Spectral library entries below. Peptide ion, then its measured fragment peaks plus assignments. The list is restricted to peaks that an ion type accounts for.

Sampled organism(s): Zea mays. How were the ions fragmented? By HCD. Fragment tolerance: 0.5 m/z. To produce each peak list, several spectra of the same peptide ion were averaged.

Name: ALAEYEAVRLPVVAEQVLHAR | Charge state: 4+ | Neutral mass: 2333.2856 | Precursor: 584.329
157.11  100.0 [y1-H2O or a2]
175.08  14.5 [y1]
185.17  43.7 [b2]
246.16  12.7 [y2]
256.23  8.4 [b3]
383.28  29.0 [y3]
384.33  6.2 [y3 M+1]
426.99  7.9 [y7^2]
462.43  14.6 [y8^2]
479.44  5.0 [y4-NH3]
496.35  46.7 [y4]
497.36  12.1 [y4 M+1]
512.01  6.5 [y9^2]
595.48  36.3 [y5]
596.56  17.2 [y5 M+1]
609.94  8.7 [y11^2]
650.83  33.6 [y17^3]
693.97  16.6 [y18^3]
706.49  8.1 [b13^2 or y6-NH3]
717.63  31.9 [y19^3]
723.56  39.7 [y6]
724.51  17.1 [y6 M+1]
735.64  6.7 [y13-H2O^2]
744.47  6.2 [y13^2]
793.95  8.5 [y14^2]
819.53  6.2 [a8]
820.75  9.6 [y15-H2O^2]
829.75  35.8 [y15^2]
852.55  38.6 [y7]
853.56  14.0 [y7 M+1]
894.34  55.8 [y16^2]
905.66  5.6 [y8-H2O]
906.61  8.3 [y8-NH3]
923.59  49.6 [y8]
924.60  21.9 [y8 M+1]
975.91  69.1 [y17^2]
1022.67  22.3 [y9]
1023.69  10.5 [y9 M+1]
1218.90  5.1 [y11]
P(correct): 99%

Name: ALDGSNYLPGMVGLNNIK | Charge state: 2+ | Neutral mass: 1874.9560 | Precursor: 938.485
147.22  2.6 [y1]
157.18  5.4 [a2]
185.16  4.7 [b2]
260.22  3.9 [y2]
300.19  3.7 [b3]
357.20  6.3 [b4]
444.29  2.5 [b5]
470.37  2.3 [y4-H2O]
471.37  3.2 [y4-NH3]
488.38  9.4 [y4]
489.39  2.8 [y4 M+1]
541.32  6.0 [b6-NH3]
558.35  3.3 [b6]
601.46  3.3 [y5]
641.47  3.9 [y6-NH3]
658.51  18.5 [y6]
659.50  4.3 [y6 M+1]
703.42  5.0 [b7-H2O]
704.38  7.8 [b7-NH3]
705.39  3.0 [b7-NH3 M+1]
721.42  10.1 [b7]
757.54  7.7 [y7]
758.54  2.7 [y7 M+1]
817.48  3.0 [b8-NH3]
834.51  4.3 [b8]
888.54  4.1 [y8]
889.61  2.6 [y8 M+1]
945.60  7.3 [y9]
1025.61  12.6 [y10-NH3]
1026.63  3.5 [y10-NH3 M+1]
1042.65  100.0 [y10]
1043.66  35.8 [y10 M+1]
1138.73  2.5 [y11-NH3]
1155.75  14.8 [y11]
1156.75  6.5 [y11 M+1]
1318.78  4.2 [y12]
1319.84  2.5 [y12 M+1]
1432.89  2.5 [y13]
P(correct): 99%

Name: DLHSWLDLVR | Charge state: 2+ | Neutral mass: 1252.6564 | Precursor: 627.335
110.23  26.6 [imm. H]
158.07  6.2 [y1-NH3]
348.09  22.6 [b3-H2O]
502.24  18.8 [y4]
504.45  38.6 [y8-H2O^2]
560.96  3.9 [y9-H2O^2]
597.29  3.9 [y5-H2O]
801.44  41.3 [y6]
802.51  15.4 [y6 M+1]
849.32  2.3 [b7-H2O]
867.36  5.1 [b7]
870.42  7.0 [y7-H2O]
888.43  100.0 [y7]
889.41  53.5 [y7 M+1]
1025.54  15.0 [y8]
1026.48  9.8 [y8 M+1]
P(correct): 99%